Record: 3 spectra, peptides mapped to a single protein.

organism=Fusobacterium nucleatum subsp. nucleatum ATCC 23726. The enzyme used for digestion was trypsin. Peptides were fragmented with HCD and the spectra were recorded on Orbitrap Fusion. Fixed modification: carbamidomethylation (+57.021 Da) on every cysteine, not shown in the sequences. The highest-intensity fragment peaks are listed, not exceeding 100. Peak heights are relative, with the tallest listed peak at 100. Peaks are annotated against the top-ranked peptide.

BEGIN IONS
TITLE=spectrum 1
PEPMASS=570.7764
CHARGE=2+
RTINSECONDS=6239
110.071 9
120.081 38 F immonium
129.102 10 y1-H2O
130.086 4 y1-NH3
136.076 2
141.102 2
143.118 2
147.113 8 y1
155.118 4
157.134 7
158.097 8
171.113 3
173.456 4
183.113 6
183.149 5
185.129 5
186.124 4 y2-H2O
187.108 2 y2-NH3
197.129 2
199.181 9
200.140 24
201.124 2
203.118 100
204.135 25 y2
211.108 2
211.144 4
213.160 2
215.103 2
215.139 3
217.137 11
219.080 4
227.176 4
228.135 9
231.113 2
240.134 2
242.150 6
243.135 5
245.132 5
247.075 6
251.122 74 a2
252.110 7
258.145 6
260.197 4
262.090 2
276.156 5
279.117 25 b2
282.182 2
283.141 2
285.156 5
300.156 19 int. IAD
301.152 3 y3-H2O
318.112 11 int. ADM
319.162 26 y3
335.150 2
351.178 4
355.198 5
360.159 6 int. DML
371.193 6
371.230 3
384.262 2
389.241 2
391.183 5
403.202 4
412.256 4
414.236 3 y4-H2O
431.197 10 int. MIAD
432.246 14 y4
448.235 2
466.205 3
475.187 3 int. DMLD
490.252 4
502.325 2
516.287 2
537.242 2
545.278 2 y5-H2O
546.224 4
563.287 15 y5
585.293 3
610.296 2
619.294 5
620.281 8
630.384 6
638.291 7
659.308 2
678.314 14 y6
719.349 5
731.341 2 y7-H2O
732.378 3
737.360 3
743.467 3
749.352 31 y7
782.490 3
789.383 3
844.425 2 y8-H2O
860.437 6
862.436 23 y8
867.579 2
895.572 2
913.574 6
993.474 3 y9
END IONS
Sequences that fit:
  FMIADMLDGK, probability 0.99

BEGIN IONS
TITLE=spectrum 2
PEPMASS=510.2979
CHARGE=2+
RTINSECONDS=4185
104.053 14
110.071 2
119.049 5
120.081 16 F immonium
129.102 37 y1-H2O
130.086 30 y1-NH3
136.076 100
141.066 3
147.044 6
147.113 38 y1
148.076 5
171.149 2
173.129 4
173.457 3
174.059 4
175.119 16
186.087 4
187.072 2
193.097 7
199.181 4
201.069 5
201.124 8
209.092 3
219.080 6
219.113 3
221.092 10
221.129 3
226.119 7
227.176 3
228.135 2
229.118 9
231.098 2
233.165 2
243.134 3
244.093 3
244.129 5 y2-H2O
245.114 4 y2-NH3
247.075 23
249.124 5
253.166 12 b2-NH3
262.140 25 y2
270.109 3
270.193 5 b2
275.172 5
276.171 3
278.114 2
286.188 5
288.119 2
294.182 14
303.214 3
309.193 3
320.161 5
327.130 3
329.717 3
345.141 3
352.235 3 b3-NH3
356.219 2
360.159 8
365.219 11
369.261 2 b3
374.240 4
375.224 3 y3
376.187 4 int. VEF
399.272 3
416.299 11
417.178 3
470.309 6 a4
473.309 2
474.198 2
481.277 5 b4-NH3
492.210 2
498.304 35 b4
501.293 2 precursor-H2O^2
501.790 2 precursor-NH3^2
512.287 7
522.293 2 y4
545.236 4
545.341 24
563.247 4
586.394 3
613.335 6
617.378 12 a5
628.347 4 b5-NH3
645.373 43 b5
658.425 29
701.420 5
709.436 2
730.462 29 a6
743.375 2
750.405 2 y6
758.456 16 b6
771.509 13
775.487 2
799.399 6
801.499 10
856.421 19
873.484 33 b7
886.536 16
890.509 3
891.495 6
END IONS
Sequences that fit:
  IRVEFLDK, probability 0.99
Probable second peptide in the scan: MDILEIKR (2+), giving 175.12 is y1 | 247.08 is b2 | 303.21 is y2 | 360.16 is b3 | 416.30 is y3 | 545.34 is y4 | 658.43 is y5 | 771.51 is y6 | 886.54 is y7

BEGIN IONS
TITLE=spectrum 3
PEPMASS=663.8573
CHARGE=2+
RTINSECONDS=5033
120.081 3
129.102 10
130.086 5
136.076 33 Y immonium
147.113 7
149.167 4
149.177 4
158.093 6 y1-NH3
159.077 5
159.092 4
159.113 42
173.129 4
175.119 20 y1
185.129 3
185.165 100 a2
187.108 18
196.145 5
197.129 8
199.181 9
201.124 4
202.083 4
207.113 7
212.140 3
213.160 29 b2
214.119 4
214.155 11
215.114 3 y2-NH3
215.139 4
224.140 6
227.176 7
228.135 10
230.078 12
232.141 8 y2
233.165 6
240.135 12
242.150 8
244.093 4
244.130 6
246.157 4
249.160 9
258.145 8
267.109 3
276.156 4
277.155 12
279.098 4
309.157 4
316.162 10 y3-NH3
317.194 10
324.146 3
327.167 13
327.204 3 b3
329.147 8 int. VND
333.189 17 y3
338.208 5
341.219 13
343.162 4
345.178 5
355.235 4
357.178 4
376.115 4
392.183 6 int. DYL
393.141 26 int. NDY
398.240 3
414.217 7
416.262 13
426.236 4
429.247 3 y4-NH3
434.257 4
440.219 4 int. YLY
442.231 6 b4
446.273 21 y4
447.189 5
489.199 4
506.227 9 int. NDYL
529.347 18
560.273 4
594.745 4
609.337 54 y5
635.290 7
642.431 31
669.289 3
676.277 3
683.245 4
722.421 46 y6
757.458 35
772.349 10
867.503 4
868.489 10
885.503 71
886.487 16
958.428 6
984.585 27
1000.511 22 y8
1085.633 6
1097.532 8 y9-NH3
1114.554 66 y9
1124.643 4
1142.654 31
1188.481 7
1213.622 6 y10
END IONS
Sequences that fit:
  LVNDYLYITGR, probability 0.99

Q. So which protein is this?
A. Putative acyl carrier protein (HMPREF0397_0910, D5RCH5).

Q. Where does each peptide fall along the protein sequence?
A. LVNDYLYITGR (395-405), FMIADMLDGK (508-517), IRVEFLDK (792-799).

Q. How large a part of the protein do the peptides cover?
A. 29 of 828 amino acid residues (4%).